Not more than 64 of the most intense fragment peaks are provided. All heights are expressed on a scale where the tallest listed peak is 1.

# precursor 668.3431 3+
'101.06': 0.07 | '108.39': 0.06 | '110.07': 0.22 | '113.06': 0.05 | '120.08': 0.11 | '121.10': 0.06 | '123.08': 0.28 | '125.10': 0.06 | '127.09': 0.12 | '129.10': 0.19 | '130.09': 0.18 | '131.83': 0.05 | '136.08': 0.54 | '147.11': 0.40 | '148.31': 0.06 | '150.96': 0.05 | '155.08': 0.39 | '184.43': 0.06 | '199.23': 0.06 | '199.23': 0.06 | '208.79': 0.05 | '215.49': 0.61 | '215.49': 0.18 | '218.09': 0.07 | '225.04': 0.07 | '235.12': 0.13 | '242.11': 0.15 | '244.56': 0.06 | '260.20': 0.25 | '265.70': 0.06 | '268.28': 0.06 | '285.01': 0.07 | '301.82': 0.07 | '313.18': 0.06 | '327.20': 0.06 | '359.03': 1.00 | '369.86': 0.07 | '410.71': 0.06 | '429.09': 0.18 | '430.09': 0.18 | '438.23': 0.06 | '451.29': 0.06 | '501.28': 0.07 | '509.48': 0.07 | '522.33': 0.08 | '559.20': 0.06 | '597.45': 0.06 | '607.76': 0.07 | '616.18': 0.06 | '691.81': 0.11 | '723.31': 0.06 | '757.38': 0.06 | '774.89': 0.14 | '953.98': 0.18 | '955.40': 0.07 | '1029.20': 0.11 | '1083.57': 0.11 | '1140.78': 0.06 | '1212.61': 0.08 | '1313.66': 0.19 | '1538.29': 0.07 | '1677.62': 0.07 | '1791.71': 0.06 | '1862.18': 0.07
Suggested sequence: PGSITPHTEFEGEVYVLK
How sure: very high, 99%
Formula: C92H139N21O29 | Calculated mass: 2002.0048 Da | Precursor error: +1.4 ppm | Explained intensity: 37% | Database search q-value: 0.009 | Protein match: Elongation factor Tu (tuf, P74227) | Organism: Synechocystis sp. | Residues whose order the peaks leave open: P1-G2, I4-H7, F10-E13, Y15-V16
Ions assigned:
- imm. H, 110.07
- imm. F, 120.08
- a2, 127.09
- y1-H2O, 129.10
- y1-NH3, 130.09
- imm. Y, 136.08
- y1, 147.11
- b2, 155.08
- b3, 242.11
- y2, 260.20
- b5-H2O, 438.23
- y4, 522.33
- b13^2, 691.81
- y9, 1083.57
- y10, 1212.61
- y11, 1313.66

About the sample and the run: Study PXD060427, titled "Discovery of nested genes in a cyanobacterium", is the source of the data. This sample is of Synechocystis sp. PCC 6803 origin. Sample conditions: strain: PCC 6803; material: cells; genotype: wild type with plasmid pVZ322S expressing Slr1079-3xFLAG; treatment: bait: Slr1079-3xFLAG; time: 24 h after rhamnose induction; medium: CD medium (high-density cultivation); extract: anti-FLAG co-immunoprecipitation eluate. Digestion was done with trypsin. Mass spectrometer used: Q Exactive HF. Fragment m/z values are singly charged equivalents where a charge could be assigned, and as recorded otherwise.